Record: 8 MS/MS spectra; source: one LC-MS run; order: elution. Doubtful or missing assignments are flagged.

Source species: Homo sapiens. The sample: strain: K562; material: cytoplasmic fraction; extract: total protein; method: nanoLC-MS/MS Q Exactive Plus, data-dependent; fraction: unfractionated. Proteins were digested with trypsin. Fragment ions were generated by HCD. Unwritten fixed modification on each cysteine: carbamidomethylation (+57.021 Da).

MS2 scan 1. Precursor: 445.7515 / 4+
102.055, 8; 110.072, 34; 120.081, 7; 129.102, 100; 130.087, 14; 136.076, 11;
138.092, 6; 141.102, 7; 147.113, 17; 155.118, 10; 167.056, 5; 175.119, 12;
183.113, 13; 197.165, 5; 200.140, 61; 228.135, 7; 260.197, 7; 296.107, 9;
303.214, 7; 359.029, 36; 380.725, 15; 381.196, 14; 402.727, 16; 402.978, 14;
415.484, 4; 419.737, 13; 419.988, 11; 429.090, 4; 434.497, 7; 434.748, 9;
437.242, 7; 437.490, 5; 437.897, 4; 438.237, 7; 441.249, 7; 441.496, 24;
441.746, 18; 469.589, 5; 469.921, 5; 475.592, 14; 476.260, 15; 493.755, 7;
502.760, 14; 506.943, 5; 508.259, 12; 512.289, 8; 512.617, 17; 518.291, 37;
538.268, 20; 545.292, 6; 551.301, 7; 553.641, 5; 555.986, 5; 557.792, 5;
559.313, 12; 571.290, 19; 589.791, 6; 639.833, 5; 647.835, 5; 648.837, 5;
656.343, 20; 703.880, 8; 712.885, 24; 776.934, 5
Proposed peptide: NIKLGIHEDSQNRKK
Chance of being right: 99%
Stretches of unproven order: G5-I6, S10-K14
Peak annotations:
102.055 immonium E
110.072 immonium H
129.102 y1-H2O
130.087 y1-NH3
147.113 y1
200.140 a2
228.135 b2
380.725 y6++
381.196 y9+++
437.897 y11+++
438.237 y7++
441.249 p-H2O++++
441.496 p-NH3++++
441.746 p-NH3++++ 13C
475.592 y12+++
493.755 y8-H2O++
502.760 y8++
518.291 y13+++
555.986 y14+++
571.290 y9++
647.835 y11-NH3++
656.343 y11++
703.880 y12-H2O++
712.885 y12++
776.934 y13++

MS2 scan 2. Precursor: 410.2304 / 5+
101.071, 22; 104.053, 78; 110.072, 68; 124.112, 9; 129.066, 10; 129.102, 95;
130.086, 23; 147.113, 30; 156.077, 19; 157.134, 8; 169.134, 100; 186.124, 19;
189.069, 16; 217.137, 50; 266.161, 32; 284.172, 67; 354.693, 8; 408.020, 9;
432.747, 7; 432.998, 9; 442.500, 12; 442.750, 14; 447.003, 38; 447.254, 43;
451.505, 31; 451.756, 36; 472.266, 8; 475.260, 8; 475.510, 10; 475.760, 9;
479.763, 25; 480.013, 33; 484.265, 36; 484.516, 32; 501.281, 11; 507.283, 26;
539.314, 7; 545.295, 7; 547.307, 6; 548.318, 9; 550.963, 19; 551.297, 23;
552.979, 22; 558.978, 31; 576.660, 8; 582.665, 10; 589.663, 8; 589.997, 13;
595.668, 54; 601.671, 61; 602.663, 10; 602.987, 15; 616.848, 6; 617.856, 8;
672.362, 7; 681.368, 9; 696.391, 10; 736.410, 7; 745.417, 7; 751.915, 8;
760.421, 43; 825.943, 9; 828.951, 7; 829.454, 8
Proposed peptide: LMGAGKKEHTGRLVIGDHK
Chance of being right: 99%
Stretches of unproven order: L1-M2, A4-K6, T10-D17
Peak annotations:
104.053 immonium M
110.072 immonium H
129.102 y1-H2O
130.086 y1-NH3
147.113 y1
217.137 a2
266.161 y2-H2O
284.172 y2
539.314 y10-H2O++
548.318 y10++
551.297 y5-H2O
582.665 y16+++
601.671 y17+++
616.848 y11++
672.362 y12-H2O++
681.368 y12++
736.410 y13-H2O++
745.417 y13++
829.454 y15-NH3++

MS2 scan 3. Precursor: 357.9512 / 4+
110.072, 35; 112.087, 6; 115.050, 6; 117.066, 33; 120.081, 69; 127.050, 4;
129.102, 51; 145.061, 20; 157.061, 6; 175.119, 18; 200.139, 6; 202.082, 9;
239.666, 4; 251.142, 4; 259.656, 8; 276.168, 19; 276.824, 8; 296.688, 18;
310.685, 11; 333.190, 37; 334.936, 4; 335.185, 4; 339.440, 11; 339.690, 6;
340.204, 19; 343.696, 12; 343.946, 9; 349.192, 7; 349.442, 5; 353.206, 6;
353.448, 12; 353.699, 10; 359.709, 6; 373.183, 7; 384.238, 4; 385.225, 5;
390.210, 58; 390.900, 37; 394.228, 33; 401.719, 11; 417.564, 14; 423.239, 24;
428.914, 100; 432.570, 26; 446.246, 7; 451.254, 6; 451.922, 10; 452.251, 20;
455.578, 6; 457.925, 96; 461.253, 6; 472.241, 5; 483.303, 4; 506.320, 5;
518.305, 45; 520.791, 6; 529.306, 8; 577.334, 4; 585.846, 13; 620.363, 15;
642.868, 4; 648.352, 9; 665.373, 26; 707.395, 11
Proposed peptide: GSNLRVHFKNTR
Chance of being right: 99%
Stretches of unproven order: none
Peak annotations:
110.072 immonium H
112.087 immonium R-NH3
117.066 a2
120.081 immonium F
127.050 b2-H2O
145.061 b2
175.119 y1
202.082 int(SN)
251.142 y4-NH3++
259.656 y4++
276.168 y2
333.190 y5++
343.696 y11++++
343.946 y11++++ 13C
353.206 y8+++
353.448 p-H2O++++
353.699 p-H2O++++ 13C
373.183 y3-NH3
384.238 int(NLR)
390.210 y3
390.900 y9+++
401.719 y6++
428.914 y10+++
451.254 y7++
457.925 y11+++
483.303 int(NLRV)
506.320 int(LRVH)
518.305 y4
520.791 y8-NH3++
529.306 y8++
577.334 y9-NH3++
585.846 y9++
642.868 y10++
648.352 y5-NH3
665.373 y5

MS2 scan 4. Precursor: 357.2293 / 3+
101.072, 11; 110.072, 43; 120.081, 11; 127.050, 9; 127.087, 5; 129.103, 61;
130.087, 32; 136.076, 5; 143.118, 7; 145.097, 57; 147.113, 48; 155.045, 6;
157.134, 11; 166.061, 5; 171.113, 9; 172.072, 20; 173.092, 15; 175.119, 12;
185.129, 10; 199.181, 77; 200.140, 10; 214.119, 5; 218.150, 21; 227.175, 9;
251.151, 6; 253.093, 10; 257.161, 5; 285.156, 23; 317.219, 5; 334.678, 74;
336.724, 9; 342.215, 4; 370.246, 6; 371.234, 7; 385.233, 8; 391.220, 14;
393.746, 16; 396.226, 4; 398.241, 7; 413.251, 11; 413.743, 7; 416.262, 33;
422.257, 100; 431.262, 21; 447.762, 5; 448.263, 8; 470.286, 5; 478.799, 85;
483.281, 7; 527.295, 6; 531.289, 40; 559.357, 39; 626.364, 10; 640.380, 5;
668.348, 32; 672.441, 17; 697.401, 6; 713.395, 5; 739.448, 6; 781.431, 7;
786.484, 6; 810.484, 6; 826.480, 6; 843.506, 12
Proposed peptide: LLGNIKNVAK
Chance of being right: 99%
Stretches of unproven order: none
Peak annotations:
129.103 y1-H2O
130.087 y1-NH3
143.118 int(LG-CO)
147.113 y1
171.113 int(LG)
172.072 int(GN)
199.181 a2
200.140 y2-H2O
214.119 int(NV)
218.150 y2
227.175 b2
285.156 int(LGN)
317.219 y3
336.724 y6++
342.215 int(KNV)
370.246 a4
385.233 y7-NH3++
393.746 y7++
398.241 b4
413.251 y4-H2O
413.743 y8-NH3++
422.257 y8++
431.262 y4
470.286 y9-NH3++
478.799 y9++
559.357 y5
672.441 y6
786.484 y7
826.480 y8-NH3
843.506 y8

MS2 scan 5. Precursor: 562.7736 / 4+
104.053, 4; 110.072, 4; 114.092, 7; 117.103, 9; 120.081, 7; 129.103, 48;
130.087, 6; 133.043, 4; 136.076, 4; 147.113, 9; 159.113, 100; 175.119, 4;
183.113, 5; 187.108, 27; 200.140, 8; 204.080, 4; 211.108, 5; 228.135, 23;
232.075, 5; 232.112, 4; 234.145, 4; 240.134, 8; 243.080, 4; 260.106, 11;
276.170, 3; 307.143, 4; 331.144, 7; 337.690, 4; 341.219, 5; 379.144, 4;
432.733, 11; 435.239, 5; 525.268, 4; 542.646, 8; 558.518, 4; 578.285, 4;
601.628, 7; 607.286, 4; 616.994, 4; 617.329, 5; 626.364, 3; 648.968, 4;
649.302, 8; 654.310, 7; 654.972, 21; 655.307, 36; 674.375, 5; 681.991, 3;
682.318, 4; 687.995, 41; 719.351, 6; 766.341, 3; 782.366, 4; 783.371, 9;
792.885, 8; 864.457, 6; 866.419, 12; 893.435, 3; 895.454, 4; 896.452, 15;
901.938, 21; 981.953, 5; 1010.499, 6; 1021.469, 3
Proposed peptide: SVVCAFFKQGQCTKGDKCK
Chance of being right: 99%
Stretches of unproven order: S1-V2, Q9-K14, G15-D16
Peak annotations:
120.081 immonium F
129.103 y1-H2O
130.087 y1-NH3
133.043 immonium C(cam)
147.113 y1
159.113 a2
187.108 b2
204.080 int(CA-CO)
232.075 int(CA)
232.112 int(VC-CO)
260.106 int(VC)
276.170 int(FK)
307.143 y2
331.144 int(VCA)
379.144 int(CAF)
435.239 y3
525.268 b9-H2O++
558.518 p-NH3++++
601.628 y15+++
607.286 y5
654.972 y16+++
655.307 y11++
687.995 y17+++
719.351 y12++
792.885 y13++
866.419 y14++
901.938 y15++
981.953 y16++

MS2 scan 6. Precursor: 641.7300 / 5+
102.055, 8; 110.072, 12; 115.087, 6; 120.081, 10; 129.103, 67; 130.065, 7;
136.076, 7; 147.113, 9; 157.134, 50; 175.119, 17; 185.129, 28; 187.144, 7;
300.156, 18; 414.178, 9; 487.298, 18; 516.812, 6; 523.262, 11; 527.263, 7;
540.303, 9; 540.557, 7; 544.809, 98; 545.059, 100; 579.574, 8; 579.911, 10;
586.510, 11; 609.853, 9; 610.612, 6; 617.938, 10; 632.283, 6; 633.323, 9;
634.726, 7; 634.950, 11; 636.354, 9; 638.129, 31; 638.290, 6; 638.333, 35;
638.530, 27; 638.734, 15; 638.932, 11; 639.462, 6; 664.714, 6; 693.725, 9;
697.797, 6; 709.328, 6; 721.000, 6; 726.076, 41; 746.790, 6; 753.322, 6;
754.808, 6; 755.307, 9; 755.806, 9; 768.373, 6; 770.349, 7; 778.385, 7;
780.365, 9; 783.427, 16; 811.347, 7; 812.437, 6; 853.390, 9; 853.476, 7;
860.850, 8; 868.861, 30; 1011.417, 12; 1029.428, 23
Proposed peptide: EFHLNESGDPSSKSTEIKWKSGKDLTKR
Chance of being right: 90%
Stretches of unproven order: E1-F2, N5-E6, G8-D9, S12-E16, I17-K18, K20-K27
Peak annotations:
102.055 a1
110.072 immonium H
120.081 immonium F
175.119 y1
414.178 b3
487.298 y12+++
516.812 y9++
527.263 b4
586.510 y26^5
609.853 y10++
638.129 p-H2O^5
638.333 p-NH3^5
638.530 p-NH3^5 13C
638.734 p-NH3^5 13C2
638.932 p-NH3^5 13C3
664.714 y17+++
693.725 y18+++
726.076 y19+++
753.322 b6-NH3
770.349 b6
783.427 y21+++
812.437 y22+++
1011.417 b9-H2O
1029.428 b9

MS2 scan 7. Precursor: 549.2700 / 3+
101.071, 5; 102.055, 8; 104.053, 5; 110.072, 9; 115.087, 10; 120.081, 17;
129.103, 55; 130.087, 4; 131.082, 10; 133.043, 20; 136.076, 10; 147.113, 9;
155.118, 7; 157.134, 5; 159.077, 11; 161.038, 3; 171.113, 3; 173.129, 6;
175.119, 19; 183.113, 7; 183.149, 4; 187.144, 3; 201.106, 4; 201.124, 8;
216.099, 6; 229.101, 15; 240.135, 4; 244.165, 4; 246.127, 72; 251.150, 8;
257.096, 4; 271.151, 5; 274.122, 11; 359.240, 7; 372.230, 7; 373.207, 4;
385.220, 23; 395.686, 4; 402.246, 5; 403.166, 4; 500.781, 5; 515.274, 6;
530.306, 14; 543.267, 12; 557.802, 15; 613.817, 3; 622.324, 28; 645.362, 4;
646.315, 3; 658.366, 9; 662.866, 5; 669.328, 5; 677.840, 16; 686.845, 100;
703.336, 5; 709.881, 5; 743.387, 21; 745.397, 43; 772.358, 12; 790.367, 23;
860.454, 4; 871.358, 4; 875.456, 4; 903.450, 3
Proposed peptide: CLEENQELRDAIR
Chance of being right: 99%
Stretches of unproven order: Q6-E7, L8-D10, A11-I12
Peak annotations:
101.071 immonium Q
102.055 immonium E
133.043 a1
175.119 y1
246.127 a2
274.122 b2
359.240 y3
372.230 y6++
385.220 int(LRD)
403.166 b3
500.781 y8++
543.267 p-H2O+++
557.802 y9++
613.817 y10-NH3++
622.324 y10++
677.840 y11-H2O++
686.845 y11++
743.387 y12++

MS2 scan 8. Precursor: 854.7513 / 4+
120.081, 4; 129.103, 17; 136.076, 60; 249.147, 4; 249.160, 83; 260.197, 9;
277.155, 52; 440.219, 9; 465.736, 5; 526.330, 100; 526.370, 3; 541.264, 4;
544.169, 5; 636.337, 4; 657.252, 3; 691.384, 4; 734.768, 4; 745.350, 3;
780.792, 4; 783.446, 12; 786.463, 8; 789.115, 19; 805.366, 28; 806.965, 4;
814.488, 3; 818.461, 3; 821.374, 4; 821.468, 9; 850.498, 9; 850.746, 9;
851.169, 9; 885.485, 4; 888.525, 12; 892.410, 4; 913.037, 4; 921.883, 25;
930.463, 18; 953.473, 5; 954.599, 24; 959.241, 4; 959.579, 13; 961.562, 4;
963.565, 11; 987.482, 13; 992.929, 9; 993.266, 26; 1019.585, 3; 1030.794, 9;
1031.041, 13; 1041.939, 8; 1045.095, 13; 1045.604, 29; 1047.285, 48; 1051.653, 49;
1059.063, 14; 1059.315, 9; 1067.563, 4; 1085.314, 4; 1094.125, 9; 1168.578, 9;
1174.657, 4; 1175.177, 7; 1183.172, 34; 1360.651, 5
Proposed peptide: YLYTLVITDKEKAEKLKQSLPPGLAVKELK
Chance of being right: 60%
Peak annotations:
129.103 y1-H2O
136.076 immonium Y
249.160 a2
260.197 y2
277.155 b2
440.219 b3
526.330 y10++
541.264 b4
636.337 b5-H2O
789.115 b20+++
821.468 b21+++
850.498 p-NH3++++
850.746 p-NH3++++ 13C
888.525 y24+++
954.599 y9
959.241 y26+++
992.929 y27+++
993.266 y27+++ 13C
1047.285 y28+++
1051.653 y10
1174.657 b20-NH3++
1183.172 b20++